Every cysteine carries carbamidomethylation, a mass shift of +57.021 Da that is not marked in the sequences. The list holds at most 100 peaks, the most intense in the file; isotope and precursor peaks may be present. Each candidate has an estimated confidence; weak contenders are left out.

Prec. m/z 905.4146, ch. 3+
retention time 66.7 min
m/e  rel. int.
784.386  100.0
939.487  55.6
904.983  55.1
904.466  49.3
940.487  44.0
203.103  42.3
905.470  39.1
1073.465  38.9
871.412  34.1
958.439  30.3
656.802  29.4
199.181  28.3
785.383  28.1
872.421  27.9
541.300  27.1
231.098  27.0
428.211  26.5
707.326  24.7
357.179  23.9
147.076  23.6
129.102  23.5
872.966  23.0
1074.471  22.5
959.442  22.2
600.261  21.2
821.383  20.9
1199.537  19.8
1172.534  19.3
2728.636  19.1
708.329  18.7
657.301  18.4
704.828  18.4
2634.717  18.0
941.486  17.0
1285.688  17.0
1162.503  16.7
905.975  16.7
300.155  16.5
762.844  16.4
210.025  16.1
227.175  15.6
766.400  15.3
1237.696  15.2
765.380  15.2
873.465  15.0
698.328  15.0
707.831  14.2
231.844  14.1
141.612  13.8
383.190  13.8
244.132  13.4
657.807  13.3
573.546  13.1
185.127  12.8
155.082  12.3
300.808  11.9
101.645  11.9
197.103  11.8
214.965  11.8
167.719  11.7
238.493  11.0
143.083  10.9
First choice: GRPCGEQDLDALTEVDSSPSDKPGPS
P(correct): 0.90
Chemical formula: C110H176N32O46S | Calculated monoisotopic mass: 2713.2137 Da | Precursor error: +3.0 ppm | Taxon: Marchantia polymorpha | Precursor neutral mass: 2713.222 Da | Specificity: one end was not made by the enzyme | Stretches of unproven order: G1-A11, E14-V15, D16-S17, P19-K22, P23-G24, P25-S26
Matched peaks: 155.082 int(PG), 197.103 b2-NH3, 203.103 y2, 231.098 int(TE), 244.132 int(DK), 300.155 int(LDA), 357.179 y4, 428.211 int(PSDK), 600.261 b11^2, 656.802 b12^2, 657.301 b12^2 13C, 657.807 b12^2 13C2, 707.326 b13^2, 707.831 b13^2 13C, 708.329 b13^2 13C2, 762.844 b14-H2O^2, 784.386 y8, 785.383 y8 13C, 821.383 b15^2, 871.412 y9, 872.421 y9 13C

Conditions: The sample is from Marchantia polymorpha. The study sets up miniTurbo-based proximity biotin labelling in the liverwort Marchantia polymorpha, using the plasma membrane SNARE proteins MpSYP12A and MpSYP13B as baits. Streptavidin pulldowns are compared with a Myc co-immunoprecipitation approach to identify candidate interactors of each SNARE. The peptides result from digestion with trypsin. Note that the data were acquired on Q Exactive with HCD fragmentation.